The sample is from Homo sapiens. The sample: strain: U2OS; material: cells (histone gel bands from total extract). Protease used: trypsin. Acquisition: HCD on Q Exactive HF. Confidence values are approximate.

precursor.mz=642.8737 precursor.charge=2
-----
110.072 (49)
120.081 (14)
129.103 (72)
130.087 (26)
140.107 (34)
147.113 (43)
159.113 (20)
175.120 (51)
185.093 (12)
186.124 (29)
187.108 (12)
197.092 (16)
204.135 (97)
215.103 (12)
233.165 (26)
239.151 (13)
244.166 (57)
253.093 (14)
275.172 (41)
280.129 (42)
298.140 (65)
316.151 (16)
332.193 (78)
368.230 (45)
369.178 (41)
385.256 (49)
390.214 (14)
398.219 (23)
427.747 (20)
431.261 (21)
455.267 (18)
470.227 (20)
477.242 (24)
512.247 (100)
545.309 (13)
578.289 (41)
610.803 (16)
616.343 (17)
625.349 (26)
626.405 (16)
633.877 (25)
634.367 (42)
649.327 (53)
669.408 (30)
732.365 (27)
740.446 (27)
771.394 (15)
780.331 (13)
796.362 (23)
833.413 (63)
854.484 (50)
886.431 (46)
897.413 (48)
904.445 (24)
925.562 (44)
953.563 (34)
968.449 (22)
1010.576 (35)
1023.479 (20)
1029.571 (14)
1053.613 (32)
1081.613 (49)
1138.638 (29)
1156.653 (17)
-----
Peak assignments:
129.10 y1-H2O
130.09 y1-NH3
147.11 y1
186.12 y2-H2O
187.11 y2-NH3
204.14 y2
239.15 b2-NH3
275.17 y3
332.19 y4
427.75 b8 2+
431.26 y5
545.31 y6
616.34 y7
634.37 parent-NH3 2+
669.41 b6
740.45 b7
854.48 b8
925.56 a9
953.56 b9
1010.58 b10
1029.57 y11
1053.61 a11
1081.61 b11
1138.64 b12
Top hit: VRGTAK[Propionyl]ANVGAGK
Estimated probability: 90%
Calculated mass: 1283.7310 Da | Explained intensity: 41% | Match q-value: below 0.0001 | Precursor neutral mass: 1283.733 Da